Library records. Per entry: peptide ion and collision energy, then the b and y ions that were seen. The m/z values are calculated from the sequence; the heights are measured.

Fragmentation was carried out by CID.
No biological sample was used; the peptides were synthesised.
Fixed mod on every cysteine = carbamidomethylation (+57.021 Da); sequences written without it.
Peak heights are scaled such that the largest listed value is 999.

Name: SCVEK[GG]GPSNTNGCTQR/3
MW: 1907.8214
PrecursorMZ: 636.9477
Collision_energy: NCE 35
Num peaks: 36
248.070 280 b2
303.178 20 y2
347.138 160 b3
368.164 10 y6^2
404.225 50 y3
418.688 30 y7^2
436.700 10 b7^2
475.709 30 y8^2
476.181 170 b4
480.216 20 b8^2
519.225 10 y9^2
537.238 60 b9^2
564.256 60 y4
567.751 430 y10^2
587.761 490 b10^2
596.262 859 y11^2
621.277 300 y5
644.783 10 b11^2
673.294 20 b12^2
717.331 420 y12^2
718.319 420 b5
735.320 240 y6
753.309 20 b13^2
775.340 180 b6
781.852 939 y13^2
803.833 30 b14^2
831.387 999 y14^2
836.368 90 y7
867.862 20 b15^2
911.402 10 y15^2
950.411 40 y8
959.425 40 b8
1037.443 20 y9
1073.468 30 b9
1174.516 10 b10
1191.517 20 y11

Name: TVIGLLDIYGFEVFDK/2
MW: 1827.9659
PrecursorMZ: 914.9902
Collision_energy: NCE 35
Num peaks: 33
262.140 27 y2
314.207 67 b3
371.229 40 b4
409.208 203 y3
484.313 95 b5
508.277 297 y4
559.282 27 y9^2
597.397 108 b6
616.795 54 y10^2
637.319 189 y5
673.337 54 y11^2
712.424 297 b7
729.879 81 y12^2
758.390 81 y13^2
784.388 432 y6
814.932 554 y14^2
825.508 554 b8
841.409 999 y7
864.466 257 y15^2
988.571 283 b9
1004.472 770 y8
1045.593 95 b10
1117.556 189 y9
1192.661 95 b11
1232.583 567 y10
1321.704 216 b12
1345.667 459 y11
1420.772 257 b13
1458.751 81 y12
1515.773 122 y13
1567.841 189 b14
1628.857 122 y14
1682.868 162 b15

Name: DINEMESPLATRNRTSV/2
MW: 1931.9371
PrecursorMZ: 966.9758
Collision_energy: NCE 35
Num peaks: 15
472.204 20 b4
557.820 20 y10^2
576.310 30 y5
601.336 160 y11^2
603.244 10 b5
731.378 170 y13^2
732.411 40 y6
795.899 20 y14^2
814.396 70 b14^2
852.920 30 y15^2
908.436 20 b16^2
909.462 999 y16^2
1114.633 10 y10
1201.665 10 y11
1357.642 20 b12

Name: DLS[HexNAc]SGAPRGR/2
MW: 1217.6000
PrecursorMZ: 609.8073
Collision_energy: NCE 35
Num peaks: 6
307.180 10 y6^2
485.294 20 y4
494.241 20 b8^2
495.752 30 y8^2
552.294 999 y9^2
987.474 20 b8

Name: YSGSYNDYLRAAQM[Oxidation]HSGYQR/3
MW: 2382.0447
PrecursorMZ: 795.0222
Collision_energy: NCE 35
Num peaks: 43
251.103 46 b2
374.180 34 y6^2
395.156 23 b4
447.698 34 y7^2
466.241 11 y3
511.727 23 y8^2
523.262 103 y4
547.246 23 y9^2
558.219 23 b5
582.764 11 y10^2
610.294 218 y5
645.791 23 b11^2
660.815 149 y11^2
672.262 46 b6
681.310 34 b12^2
717.357 46 y12^2
745.339 34 b13^2
747.353 126 y6
787.289 103 b7
798.889 34 y13^2
818.857 11 b14^2
856.402 207 y14^2
887.386 92 b15^2
894.389 57 y7
913.424 494 y15^2
930.902 103 b16^2
950.353 23 b8
959.413 46 b17^2
994.955 413 y16^2
1022.447 57 y8
1038.471 195 y17^2
1040.945 34 b18^2
1063.437 23 b9
1066.982 999 y18^2
1093.484 34 y9
1104.974 34 b19^2
1110.498 413 y19^2
1164.521 11 y10
1219.538 23 b10
1290.575 11 b11
1361.612 34 b12
1489.671 11 b13
1636.706 11 b14

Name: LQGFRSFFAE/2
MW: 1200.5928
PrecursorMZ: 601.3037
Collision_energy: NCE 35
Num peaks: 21
219.098 190 y2
242.150 200 b2
299.171 30 b3
301.674 10 b5^2
366.166 100 y3
418.724 30 b7^2
446.240 40 b4
452.222 70 y7^2
480.732 10 y8^2
492.259 70 b8^2
513.234 50 y4
527.777 490 b9^2
544.762 120 y9^2
689.373 50 b6
756.367 80 y6
836.441 290 b7
903.436 60 y7
960.457 999 y8
983.510 519 b8
1054.547 320 b9
1088.516 20 y9

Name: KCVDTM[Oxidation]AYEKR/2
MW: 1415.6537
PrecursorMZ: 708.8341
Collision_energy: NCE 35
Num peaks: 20
289.133 50 b2
303.214 270 y2
388.201 40 b3
432.257 40 y3
457.724 10 y7^2
503.228 210 b4
595.320 50 y4
604.276 40 b5
644.787 999 y10^2
666.357 90 y5
751.311 10 b6
813.392 50 y6
822.348 20 b7
914.440 320 y7
985.412 20 b8
1029.467 150 y8
1114.454 220 b9
1128.535 180 y9
1242.549 120 b10
1288.566 80 y10

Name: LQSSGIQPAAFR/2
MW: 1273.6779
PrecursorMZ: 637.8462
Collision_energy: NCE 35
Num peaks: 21
242.150 280 b2
322.187 150 y2
329.182 70 b3
345.190 30 y6^2
393.224 80 y3
416.214 20 b4
464.262 20 y4
473.235 60 b5
517.275 50 y10^2
561.314 989 y5
581.304 70 y11^2
586.320 170 b6
689.373 589 y6
714.378 280 b7
802.457 120 y7
859.478 220 y8
882.468 50 b9
946.510 240 y9
953.505 100 b10
1033.542 999 y10
1100.573 40 b11

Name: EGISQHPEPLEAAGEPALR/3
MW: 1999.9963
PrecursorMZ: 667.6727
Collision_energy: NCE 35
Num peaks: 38
228.650 20 y4^2
300.155 10 b3
357.201 20 y7^2
359.240 20 y3
392.719 50 y8^2
439.704 20 b8^2
456.293 519 y4
457.241 130 y9^2
488.230 10 b9^2
513.783 20 y10^2
515.246 20 b5
544.772 60 b10^2
562.309 130 y11^2
585.336 150 y5
609.293 180 b11^2
626.830 40 y12^2
642.357 999 y6
644.812 280 b12^2
652.305 50 b6
675.357 20 y13^2
680.331 430 b13^2
708.841 90 b14^2
713.394 320 y7
743.886 40 y14^2
749.358 30 b7
773.363 430 b15^2
784.431 240 y8
807.915 20 y15^2
821.889 20 b16^2
851.431 170 y16^2
857.408 20 b17^2
878.400 80 b8
907.973 30 y17^2
913.474 100 y9
936.484 10 y18^2
975.453 10 b9
1088.537 50 b10
1217.580 30 b11